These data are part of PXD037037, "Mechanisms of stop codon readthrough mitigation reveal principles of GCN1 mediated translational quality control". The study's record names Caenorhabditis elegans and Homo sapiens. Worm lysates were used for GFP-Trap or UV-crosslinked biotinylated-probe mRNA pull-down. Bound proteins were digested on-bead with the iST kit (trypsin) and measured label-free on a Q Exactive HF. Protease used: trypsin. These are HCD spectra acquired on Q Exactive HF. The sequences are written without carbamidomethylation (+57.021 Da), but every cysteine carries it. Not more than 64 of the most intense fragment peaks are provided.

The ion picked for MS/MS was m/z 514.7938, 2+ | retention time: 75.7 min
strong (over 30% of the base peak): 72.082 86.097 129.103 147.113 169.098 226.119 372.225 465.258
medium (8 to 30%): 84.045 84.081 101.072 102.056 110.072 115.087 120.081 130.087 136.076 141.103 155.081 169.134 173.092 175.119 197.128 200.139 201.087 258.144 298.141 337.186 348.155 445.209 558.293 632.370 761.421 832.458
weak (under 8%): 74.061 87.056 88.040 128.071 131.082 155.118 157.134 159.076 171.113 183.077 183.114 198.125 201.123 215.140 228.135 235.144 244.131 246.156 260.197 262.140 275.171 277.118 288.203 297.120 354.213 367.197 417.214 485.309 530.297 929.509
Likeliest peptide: VPAEFIPQK
Match probability: 99%
Other possibilities: none in contention
Molecular formula: C49H77N11O13
Precursor error: +2.7 ppm
Matched intensity: 75%
Source protein: Mannosyl-oligosaccharide glucosidase (mogs-1, Q19426)
Location: 447-455
Taxon: Caenorhabditis elegans
Observed mass: 1027.573 Da
Order not fixed by the main ion series: E4-F5
Labelled peaks: {"imm(V)": 72.082, "imm(E-H2O)": 84.045, "imm(K-NH3)": 84.081, "imm(L/I)": 86.097, "imm(Q)": 101.072, "imm(E)": 102.056, "imm(F)": 120.081, "y1-H2O": 129.103, "y1-NH3": 130.087, "int PA-CO": 141.103, "y1": 147.113, "int PA": 169.098, "a2": 169.134, "int AE-CO": 173.092, "int AE-H2O": 183.077, "b2": 197.128, "int PQ-CO": 198.125, "int AE": 201.087, "int PQ": 226.119, "y2-NH3": 258.144, "y2": 275.171, "int EF": 277.118, "int PAE": 298.141, "int AEF": 348.155, "y3-H2O": 354.213, "y3": 372.225, "int PAEF": 445.209, "y8(2+)": 465.258, "y4": 485.309, "int PAEFI": 558.293, "y6": 761.421, "y7": 832.458, "y8": 929.509}